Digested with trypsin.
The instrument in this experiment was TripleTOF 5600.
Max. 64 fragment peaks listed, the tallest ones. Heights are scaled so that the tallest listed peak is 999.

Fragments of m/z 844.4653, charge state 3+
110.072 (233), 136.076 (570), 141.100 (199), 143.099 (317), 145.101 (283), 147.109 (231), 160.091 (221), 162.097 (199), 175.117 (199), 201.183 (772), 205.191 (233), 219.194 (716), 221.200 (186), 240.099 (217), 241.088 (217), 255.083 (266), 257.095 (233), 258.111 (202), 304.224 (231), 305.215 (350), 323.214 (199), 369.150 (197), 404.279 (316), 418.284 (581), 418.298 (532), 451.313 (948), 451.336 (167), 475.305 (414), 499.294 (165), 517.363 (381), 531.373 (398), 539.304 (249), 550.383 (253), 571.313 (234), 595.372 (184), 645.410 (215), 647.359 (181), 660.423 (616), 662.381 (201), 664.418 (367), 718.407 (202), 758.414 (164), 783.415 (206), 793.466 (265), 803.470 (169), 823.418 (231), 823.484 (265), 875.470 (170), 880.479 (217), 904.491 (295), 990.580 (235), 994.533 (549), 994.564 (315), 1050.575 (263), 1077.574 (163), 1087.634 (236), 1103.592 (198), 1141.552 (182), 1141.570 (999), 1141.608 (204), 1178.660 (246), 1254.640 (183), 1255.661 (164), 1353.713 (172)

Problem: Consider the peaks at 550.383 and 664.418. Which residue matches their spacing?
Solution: The spacing comes out at 114.035. That corresponds to asparagine (N), residue mass 114.043.

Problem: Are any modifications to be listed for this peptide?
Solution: Yes, the peptide has an iTRAQ 8-plex tag on the N-terminus, oxidation on M7 and an iTRAQ 8-plex tag on K16.

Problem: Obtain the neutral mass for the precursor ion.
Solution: That works out to 2530.374 Da: (m/z − 1.00728) × 3.

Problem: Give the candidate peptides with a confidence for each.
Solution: (itraq8)-LLEYGNM(ox)LVQEQENVK(itraq8)
Posterior probability: 0.99
Could also be: none found

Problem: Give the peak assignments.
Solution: 1141.570 -> b7 | 451.313 -> y1 | 660.423 -> b3 | 136.076 -> imm Y | 418.298 -> b1 | 531.373 -> b2 | 664.418 -> y3 | 994.564 -> b6 | 904.491 -> y5-NH3 | 793.466 -> y4 | 823.484 -> b4 | 1050.575 -> y6 | 550.383 -> y2 | 1254.640 -> b8 | 1353.713 -> b9 | 1077.574 -> b7-CH4SO

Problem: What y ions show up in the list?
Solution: y1, y2, y3, y4 and y6.

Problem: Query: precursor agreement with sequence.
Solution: That is an error of +7.0 ppm, since the calculated m/z is 844.4594.